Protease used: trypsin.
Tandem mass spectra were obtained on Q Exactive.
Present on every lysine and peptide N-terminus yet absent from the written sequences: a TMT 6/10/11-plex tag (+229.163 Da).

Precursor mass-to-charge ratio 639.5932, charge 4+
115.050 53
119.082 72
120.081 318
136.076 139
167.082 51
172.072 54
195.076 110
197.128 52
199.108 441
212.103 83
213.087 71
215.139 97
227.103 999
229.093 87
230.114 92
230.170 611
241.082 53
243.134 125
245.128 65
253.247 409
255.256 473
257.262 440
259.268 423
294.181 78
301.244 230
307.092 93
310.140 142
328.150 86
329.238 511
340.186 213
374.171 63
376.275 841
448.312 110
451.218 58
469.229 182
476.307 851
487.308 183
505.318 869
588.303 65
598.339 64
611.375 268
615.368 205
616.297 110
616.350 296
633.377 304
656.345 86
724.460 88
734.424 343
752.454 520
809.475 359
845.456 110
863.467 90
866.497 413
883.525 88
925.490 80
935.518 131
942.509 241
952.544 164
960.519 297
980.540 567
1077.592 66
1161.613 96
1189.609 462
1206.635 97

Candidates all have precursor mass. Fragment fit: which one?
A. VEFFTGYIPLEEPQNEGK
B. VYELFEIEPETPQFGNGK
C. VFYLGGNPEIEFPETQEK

Choice C (VFYLGGNPEIEFPETQEK). Series b and y, matched ions: 2 for A, 5 for B and 14 for C.

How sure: 99%
Fragment assignments: 115.050 = internal-GG, 120.081 = immonium F, 136.076 = immonium Y, 172.072 = internal-GN, 199.108 = internal-PE-CO, 212.103 = internal-NP, 215.139 = internal-EI-CO, 227.103 = internal-PE, 229.093 = internal-GGN, 230.114 = internal-TQ, 230.170 = cleaved tag, 243.134 = internal-EI, 245.128 = internal-FP, 301.244 = a1, 310.140 = internal-PET-H2O, 328.150 = internal-PET, 329.238 = b1, 340.186 = internal-PEI, 374.171 = internal-EFP, 376.275 = y1, 448.312 = a2, 469.229 = internal-PEIE, 476.307 = b2, 487.308 = y2-H2O, 505.318 = y2, 611.375 = a3, 615.368 = y3-H2O, 616.297 = internal-PEIEF, 616.350 = y3-NH3, 633.377 = y3, 724.460 = a4, 734.424 = y4, 752.454 = b4, 809.475 = b5, 845.456 = y5-H2O, 863.467 = y5, 866.497 = b6, 942.509 = y6-H2O, 952.544 = a7, 960.519 = y6, 980.540 = b7, 1077.592 = b8, 1189.609 = b9-NH3, 1206.635 = b9